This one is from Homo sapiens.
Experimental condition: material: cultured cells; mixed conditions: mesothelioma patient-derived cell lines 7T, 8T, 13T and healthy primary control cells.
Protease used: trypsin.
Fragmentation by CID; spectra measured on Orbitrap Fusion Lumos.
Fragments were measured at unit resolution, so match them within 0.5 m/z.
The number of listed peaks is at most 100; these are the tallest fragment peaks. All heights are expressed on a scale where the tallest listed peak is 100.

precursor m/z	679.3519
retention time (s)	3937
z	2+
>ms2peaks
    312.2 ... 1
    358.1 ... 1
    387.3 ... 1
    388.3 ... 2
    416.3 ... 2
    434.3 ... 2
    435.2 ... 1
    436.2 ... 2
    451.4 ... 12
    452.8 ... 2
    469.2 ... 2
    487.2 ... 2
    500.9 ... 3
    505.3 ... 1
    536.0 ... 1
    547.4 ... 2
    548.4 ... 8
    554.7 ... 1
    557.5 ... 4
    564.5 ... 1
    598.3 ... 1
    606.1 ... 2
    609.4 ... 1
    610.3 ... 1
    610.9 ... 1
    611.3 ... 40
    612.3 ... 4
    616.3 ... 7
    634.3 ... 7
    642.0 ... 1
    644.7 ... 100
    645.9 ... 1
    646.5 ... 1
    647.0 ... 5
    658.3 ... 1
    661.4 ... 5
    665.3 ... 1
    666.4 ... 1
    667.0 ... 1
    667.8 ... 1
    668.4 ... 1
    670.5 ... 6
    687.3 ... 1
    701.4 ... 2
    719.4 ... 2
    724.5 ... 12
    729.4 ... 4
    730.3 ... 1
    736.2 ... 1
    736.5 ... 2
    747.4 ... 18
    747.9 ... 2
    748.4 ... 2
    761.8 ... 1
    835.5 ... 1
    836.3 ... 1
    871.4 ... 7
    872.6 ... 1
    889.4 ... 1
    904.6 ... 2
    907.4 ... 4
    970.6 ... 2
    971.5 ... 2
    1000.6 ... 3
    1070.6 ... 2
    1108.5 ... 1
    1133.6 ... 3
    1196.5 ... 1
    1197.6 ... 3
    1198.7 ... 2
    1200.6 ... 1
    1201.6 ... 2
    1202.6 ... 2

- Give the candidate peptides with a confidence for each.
  1. EDIEFIC[Carbamidomethyl]K[TMTpro], firm

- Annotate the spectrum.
  451.4 -> y1 | 487.2 -> b4 | 500.9 -> y5^2 | 548.4 -> y6-H2O^2 | 557.5 -> y6^2 | 611.3 -> y2 | 612.3 -> y2 isotope | 616.3 -> b5-H2O | 634.3 -> b5 | 670.5 -> precursor-H2O^2 | 719.4 -> a6 | 724.5 -> y3 | 729.4 -> b6-H2O | 730.3 -> b6-H2O isotope | 747.4 -> b6 | 871.4 -> y4 | 872.6 -> y4 isotope | 907.4 -> b7 | 1000.6 -> y5